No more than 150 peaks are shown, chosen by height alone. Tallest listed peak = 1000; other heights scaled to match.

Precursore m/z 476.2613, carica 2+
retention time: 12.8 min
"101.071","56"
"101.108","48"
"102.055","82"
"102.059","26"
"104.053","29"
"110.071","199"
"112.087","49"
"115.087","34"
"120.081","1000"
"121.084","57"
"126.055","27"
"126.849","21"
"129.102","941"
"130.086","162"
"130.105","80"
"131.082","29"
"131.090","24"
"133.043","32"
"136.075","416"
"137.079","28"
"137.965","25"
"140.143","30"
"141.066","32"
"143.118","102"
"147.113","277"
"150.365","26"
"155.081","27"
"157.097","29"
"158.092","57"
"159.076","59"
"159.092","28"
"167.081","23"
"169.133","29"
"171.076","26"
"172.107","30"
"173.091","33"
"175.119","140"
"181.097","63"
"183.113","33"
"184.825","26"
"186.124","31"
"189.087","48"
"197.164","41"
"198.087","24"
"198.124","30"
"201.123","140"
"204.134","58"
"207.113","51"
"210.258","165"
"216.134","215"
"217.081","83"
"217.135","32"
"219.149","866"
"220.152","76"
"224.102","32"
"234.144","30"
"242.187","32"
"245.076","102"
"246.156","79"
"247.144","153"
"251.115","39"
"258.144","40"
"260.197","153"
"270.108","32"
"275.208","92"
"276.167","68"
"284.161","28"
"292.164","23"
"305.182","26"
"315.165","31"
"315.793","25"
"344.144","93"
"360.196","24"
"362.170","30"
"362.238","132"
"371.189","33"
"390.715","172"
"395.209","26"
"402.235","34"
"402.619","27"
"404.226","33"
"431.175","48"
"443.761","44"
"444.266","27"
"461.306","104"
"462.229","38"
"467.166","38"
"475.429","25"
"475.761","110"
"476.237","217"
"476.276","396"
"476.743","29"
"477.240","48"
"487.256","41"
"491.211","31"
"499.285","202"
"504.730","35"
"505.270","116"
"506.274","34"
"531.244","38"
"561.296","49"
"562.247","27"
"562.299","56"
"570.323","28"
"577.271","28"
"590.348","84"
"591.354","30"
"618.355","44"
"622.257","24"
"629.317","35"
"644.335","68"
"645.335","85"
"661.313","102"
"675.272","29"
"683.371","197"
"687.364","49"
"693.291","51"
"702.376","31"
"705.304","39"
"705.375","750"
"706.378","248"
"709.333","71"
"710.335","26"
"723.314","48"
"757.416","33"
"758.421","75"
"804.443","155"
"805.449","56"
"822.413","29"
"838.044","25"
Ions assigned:
- immonium K, 101.11
- immonium E, 102.06
- immonium F, 120.08
- immonium F iso1, 121.08
- y1-H2O, 129.10
- y1-NH3, 130.09
- y1-H2O iso1, 130.11
- y1-NH3 iso1, 131.09
- y1, 147.11
- a2, 219.15
- a2 iso1, 220.15
- b2, 247.14
- y2, 275.21
- int VDE, 344.14
- b3, 362.17
- y3, 362.24
- int DEVS, 431.18
- y4, 461.31
- b4, 491.21
- y5, 590.35
- y5 iso1, 591.35
- y6-H2O, 687.36
- y6, 705.38
- y6 iso1, 706.38
- y7, 804.44
- y7 iso1, 805.45
Best match: FVDEVSKK, probability 99%
Modified residues: none | Elemental formula: C43H70N10O14 | Calculated mass: 950.5073 Da | Error: +0.8 ppm | Bonds covered: 7 of 7 | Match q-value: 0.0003 | Neutral mass: 950.508 Da | Order not shown by the fragments: none

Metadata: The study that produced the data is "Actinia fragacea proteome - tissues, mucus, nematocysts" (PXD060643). Species sampled: Actinia fragacea. Recorded for this sample: material: nematocysts; extract: SDT buffer protein extract, trypsin digest. Proteolysis was carried out with trypsin. Mass spectrometer used: Q Exactive HF.